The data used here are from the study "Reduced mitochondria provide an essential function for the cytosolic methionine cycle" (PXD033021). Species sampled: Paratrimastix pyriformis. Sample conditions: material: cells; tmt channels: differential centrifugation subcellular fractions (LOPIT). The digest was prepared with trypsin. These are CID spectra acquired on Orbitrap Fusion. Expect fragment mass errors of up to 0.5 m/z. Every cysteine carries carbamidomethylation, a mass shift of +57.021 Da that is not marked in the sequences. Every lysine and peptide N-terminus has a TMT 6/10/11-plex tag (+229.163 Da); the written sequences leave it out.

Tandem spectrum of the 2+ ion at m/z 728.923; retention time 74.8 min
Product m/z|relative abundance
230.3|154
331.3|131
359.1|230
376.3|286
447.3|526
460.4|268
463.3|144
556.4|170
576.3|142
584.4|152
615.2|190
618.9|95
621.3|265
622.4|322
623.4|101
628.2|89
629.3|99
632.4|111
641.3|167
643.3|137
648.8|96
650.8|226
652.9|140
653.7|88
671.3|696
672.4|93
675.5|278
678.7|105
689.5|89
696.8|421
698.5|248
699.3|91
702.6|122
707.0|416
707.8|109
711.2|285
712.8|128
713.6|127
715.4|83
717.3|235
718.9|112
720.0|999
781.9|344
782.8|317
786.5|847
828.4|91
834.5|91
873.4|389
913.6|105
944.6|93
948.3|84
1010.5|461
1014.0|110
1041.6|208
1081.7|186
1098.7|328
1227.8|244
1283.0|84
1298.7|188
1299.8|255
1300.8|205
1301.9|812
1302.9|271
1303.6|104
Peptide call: EGPASPLEAK - 0.99
Calculated mass: 1455.8339 Da; Matched intensity: 42%; Bonds covered: 9 of 9; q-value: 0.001; Protein match: SET domain-containing protein (PAPYR_9219, A0ABQ8U8T4); Organism: Paratrimastix pyriformis; Precursor neutral mass: 1455.831 Da; Order not fixed by the main ion series: none
Peaks accounted for:
a1	331.3
b1	359.1
y1	376.3
y2	447.3
a4	556.4
y3	576.3
b4	584.4
a5	643.3
b5	671.3
b5 iso1	672.4
y4	689.5
parent-H2O++	720.0
y5	786.5
y6	873.4
y7	944.6
b8	1010.5
y8	1041.6
b9	1081.7
y9	1098.7